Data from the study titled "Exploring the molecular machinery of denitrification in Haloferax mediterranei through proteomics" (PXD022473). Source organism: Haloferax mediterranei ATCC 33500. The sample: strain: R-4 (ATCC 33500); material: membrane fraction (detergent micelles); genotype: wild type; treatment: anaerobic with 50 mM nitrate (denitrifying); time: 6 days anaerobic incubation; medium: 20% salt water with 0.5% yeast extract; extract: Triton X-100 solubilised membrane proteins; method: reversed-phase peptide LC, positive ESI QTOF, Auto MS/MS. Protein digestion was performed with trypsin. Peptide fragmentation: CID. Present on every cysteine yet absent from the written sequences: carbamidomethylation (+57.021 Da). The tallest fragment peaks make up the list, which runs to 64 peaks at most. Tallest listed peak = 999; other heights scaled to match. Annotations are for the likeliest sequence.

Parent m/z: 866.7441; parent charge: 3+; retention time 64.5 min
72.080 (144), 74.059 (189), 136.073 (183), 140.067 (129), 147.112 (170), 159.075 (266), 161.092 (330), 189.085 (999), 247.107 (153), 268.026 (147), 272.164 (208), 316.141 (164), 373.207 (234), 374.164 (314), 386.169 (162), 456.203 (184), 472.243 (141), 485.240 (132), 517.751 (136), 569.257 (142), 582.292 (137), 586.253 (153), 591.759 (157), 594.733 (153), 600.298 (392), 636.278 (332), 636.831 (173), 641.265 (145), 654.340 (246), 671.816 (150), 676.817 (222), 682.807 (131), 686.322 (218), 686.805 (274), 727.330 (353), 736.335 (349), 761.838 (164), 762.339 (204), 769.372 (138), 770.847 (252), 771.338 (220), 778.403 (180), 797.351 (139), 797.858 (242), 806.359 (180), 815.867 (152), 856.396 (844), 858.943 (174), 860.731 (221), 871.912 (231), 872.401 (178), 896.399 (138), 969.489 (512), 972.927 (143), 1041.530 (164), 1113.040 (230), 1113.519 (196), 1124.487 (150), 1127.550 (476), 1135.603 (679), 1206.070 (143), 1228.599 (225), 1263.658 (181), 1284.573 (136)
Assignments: {"y1": 147.112, "y1++": 74.059, "y6": 654.340, "y7": 769.372, "y8": 856.396, "y9": 969.489, "y9++": 485.240, "y11": 1127.550, "y12": 1228.599, "y15++": 778.403, "y22++": 1113.040, "b2": 189.085, "b4": 374.164, "b13++": 636.278, "b15++": 736.335, "b18++": 871.912, "b20++": 972.927, "b14-H2O++": 676.817, "b15-H2O++": 727.330, "b16-H2O++": 770.847, "b16-NH3++": 771.338, "b17-H2O++": 806.359, "b23-H2O++": 1124.487, "a2": 161.092, "precursor-H2O+++": 860.731, "internal SA": 159.075, "internal TSAL": 373.207, "imm(V)": 72.080, "imm(Y)": 136.073}
Proposed sequence: TSGQTSGADHTLDVTSALSDGTYSVK
Probability: 90%
Competing matches: none found
Formula: C107H172N30O45 | Calculated mass: 2597.2093 Da | Error: +0.5 ppm | Matched intensity: 56% | Backbone bonds with an ion: 11 of 25 | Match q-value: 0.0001 | Observed mass: 2597.210 Da | Order taken from the database: T1-S2, G3-Q4, T5-T11, L12-D13, S16-A17, G21-V25